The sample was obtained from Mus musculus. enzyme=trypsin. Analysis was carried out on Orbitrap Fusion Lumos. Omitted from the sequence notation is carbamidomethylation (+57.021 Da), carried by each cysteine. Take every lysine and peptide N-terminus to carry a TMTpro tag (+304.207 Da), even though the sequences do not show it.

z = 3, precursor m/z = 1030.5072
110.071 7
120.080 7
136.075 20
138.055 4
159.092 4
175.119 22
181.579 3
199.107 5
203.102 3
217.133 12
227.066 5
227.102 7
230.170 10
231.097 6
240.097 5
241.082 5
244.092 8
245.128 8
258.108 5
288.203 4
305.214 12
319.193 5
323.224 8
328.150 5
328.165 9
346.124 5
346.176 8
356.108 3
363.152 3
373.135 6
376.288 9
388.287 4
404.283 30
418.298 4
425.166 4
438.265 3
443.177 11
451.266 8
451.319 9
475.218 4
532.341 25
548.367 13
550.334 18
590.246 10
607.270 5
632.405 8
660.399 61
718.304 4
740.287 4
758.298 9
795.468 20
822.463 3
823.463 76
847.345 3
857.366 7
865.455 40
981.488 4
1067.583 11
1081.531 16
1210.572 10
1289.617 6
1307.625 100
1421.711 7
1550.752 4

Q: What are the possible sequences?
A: VQQYPFTEDQEIPETDWEVYLR
Estimated confidence: high

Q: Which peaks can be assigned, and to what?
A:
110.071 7 none
120.080 7 imm(F)
136.075 20 imm(Y)
138.055 4 none
159.092 4 imm(W)
175.119 22 y1
181.579 3 none
199.107 5 internal PE-CO
203.102 3 internal TE-CO
217.133 12 internal PF-CO
227.066 5 none
227.102 7 internal PE
230.170 10 none
231.097 6 internal TE
240.097 5 internal QE-H2O
241.082 5 none
244.092 8 internal DQ
245.128 8 internal PF
258.108 5 internal QE
288.203 4 y2
305.214 12 cleaved tag
319.193 5 none
323.224 8 none
328.150 5 internal PET
328.165 9 internal PFT-H2O
346.124 5 internal TED
346.176 8 internal PFT
356.108 3 none
363.152 3 none
373.135 6 internal EDQ
376.288 9 a1
388.287 4 none
404.283 30 b1
418.298 4 none
425.166 4 none
438.265 3 none
443.177 11 internal PETD
451.266 8 y3
451.319 9 none
475.218 4 internal PFTE
532.341 25 b2
548.367 13 none
550.334 18 y4
590.246 10 internal PFTED
607.270 5 none
632.405 8 a3
660.399 61 b3
718.304 4 internal PFTEDQ
740.287 4 none
758.298 9 internal PETDWE
795.468 20 a4
822.463 3 none
823.463 76 b4
847.345 3 none
857.366 7 none
865.455 40 y6
981.488 4 none
1067.583 11 b6
1081.531 16 y8
1210.572 10 y9
1289.617 6 y10-H2O
1307.625 100 y10
1421.711 7 none
1550.752 4 none

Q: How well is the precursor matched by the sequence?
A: The calculated m/z comes out at 1030.5070, for an error of +0.2 ppm.

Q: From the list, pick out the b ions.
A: b1, b2, b3, b4 and b6.